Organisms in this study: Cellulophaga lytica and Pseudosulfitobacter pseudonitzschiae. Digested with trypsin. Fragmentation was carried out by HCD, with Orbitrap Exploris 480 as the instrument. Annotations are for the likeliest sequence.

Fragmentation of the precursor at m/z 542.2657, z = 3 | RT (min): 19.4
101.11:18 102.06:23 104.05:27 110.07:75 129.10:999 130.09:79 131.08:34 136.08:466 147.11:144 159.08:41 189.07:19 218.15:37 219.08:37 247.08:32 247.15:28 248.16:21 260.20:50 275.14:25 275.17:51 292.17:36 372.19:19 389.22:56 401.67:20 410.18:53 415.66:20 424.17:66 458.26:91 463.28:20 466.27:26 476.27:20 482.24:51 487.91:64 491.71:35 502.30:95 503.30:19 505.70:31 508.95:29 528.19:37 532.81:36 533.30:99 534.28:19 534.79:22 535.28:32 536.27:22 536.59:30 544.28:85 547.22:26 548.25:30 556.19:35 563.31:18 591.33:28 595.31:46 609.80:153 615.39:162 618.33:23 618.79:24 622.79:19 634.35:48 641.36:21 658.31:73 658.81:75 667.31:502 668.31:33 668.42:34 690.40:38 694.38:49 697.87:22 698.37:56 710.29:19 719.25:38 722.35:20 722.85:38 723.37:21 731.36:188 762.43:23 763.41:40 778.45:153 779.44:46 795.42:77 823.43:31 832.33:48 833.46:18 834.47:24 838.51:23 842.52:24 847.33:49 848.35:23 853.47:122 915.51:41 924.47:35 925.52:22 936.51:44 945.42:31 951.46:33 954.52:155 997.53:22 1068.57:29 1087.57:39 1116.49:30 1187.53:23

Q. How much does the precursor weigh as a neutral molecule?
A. M = (m/z − 1.00728) × 3 = 1623.775 Da.

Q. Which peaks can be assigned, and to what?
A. 147.11 is y1 +K | 218.15 is y2 +A | 275.17 is y3 +G | 389.22 is y4 +N | 502.30 is y5 +L | 615.39 is y6 +L | 778.45 is y7 +Y | 915.51 is y8 +H | 458.26 is y8^2+ | 1087.57 is y10 +GD | 544.28 is y10^2+ | 609.80 is y11^2+ +M | 667.31 is y12^2+ +D | 731.36 is y13^2+ +K | 487.91 is y13^3+ | 292.17 is b2 +YK | 710.29 is b6 | 847.33 is b7 +H | 424.17 is b7^2+ | 505.70 is b8^2+ +Y | 618.79 is b10^2+ +LL | 129.10 is y1-18 | 130.09 is y1-17 | 372.19 is y4-17 | 535.28 is y10-18^2+ | 658.31 is y12-18^2+ | 658.81 is y12-17^2+ | 722.35 is y13-18^2+ | 722.85 is y13-17^2+ | 275.14 is b2-17 | 415.66 is b7-17^2+ | 536.27 is parent-18^3+ | 536.59 is parent-17^3+ | 189.07 is int MG | 219.08 is int DM-28 | 247.08 is int DM | 101.11 is imm K | 104.05 is imm M | 110.07 is imm H | 136.08 is imm Y

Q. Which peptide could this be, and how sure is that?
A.
* YKDMGDHYLLNGAK, 0.99
Another precursor seems to contribute: KTYTLSELK/2 at m/z 541.81, with 260.20 is y2 | 476.27 is y4 | 690.40 is y6 | 694.38 is b6 | 823.43 is b7 | 853.47 is y7 | 936.51 is b8 | 954.52 is y8